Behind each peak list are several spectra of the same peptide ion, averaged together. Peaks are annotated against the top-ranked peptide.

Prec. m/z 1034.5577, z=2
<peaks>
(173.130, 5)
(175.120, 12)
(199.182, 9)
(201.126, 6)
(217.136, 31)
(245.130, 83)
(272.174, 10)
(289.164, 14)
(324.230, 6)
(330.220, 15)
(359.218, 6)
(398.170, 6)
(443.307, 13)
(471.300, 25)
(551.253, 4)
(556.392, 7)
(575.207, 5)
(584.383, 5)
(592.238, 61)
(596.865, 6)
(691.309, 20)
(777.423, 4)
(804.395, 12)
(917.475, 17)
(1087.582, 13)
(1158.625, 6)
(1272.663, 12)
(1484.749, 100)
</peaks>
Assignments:
| m/z | ion |
|---|---|
| 175.120 | y1+ +R |
| 592.238 | y4+ +PC(cam)C(cam) |
| 691.309 | y5+ +V |
| 804.395 | y6+ +I |
| 917.475 | y7+ +L |
| 1087.582 | y9+ +GI |
| 1158.625 | y10+ +A |
| 1272.663 | y11+ +N |
| 1484.749 | y13+ +PD |
| 324.230 | b3+ +LLP |
| 471.300 | b4+ +F |
| 584.383 | b5+ +I |
| 575.207 | y4-NH3+ |
| 199.182 | a2+ |
| 443.307 | a4+ |
| 556.392 | a5+ |
| 217.136 | int PF-CO |
| 245.130 | int PF |
| 398.170 | int PDNA |
Top candidate: LLPFIPDNAGILIVPC(cam)C(cam)R, secure, 99%
Modified residues: carbamidomethylation on C16 and carbamidomethylation on C17 | Elemental formula: C94H154N24O24S2 | Theoretical neutral mass: 2067.1009 Da | Protein match: Probable 9-O-acetyl-N-acetylneuraminic acid deacetylase (nanS, P39370) | Location: 103-120

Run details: This one is from Escherichia coli. Fragment ions were generated by HCD.